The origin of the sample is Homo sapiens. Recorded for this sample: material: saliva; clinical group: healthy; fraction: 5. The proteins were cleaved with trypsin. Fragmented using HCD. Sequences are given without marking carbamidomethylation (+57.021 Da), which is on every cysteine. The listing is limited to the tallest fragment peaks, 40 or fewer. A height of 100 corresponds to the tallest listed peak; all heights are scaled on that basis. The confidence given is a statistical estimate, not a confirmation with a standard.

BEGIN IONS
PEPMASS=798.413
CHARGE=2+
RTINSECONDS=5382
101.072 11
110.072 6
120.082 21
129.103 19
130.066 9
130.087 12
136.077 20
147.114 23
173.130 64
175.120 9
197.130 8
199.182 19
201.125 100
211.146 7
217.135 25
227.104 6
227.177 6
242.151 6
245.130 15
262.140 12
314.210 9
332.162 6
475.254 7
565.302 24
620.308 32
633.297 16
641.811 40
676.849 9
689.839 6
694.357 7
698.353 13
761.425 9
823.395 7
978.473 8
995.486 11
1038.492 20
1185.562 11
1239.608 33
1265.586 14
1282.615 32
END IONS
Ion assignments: 147.11 is y1 +K, 262.14 is y2 +D, 694.36 is y5 +FQ(+0.98)R, 823.40 is y6 +E, 1038.49 is y8 +SQ, 1185.56 is y9 +F, 1282.62 is y10 +P, 641.81 is y10 2+, 698.35 is y11 2+ +L, 201.13 is b2 +TV, 314.21 is b3 +L, 129.10 is y1-H2O, 130.09 is y1-NH3, 1265.59 is y10-NH3, 633.30 is y10-NH3 2+, 689.84 is y11-NH3 2+, 173.13 is a2, 211.15 is internal-LP, 217.14 is internal-PF-CO, 245.13 is internal-PF, 332.16 is internal-PFS, 101.07 is Imm-Q, 120.08 is Imm-F
Best match: TVLPFSQEFQ(+0.98)RDK (prob. 99%)
PTMs: deamidation on Q10
Elemental formula: C72H110N18O23
Calculated monoisotopic mass: 1594.7991 Da
Intensity explained: 69%
Backbone bonds with an ion: 8 of 12
Protein: Cytoplasmic FMR1-interacting protein 1 (CYFIP1, Q7L576)
Taxon: Homo sapiens
Neutral mass: 1594.811 Da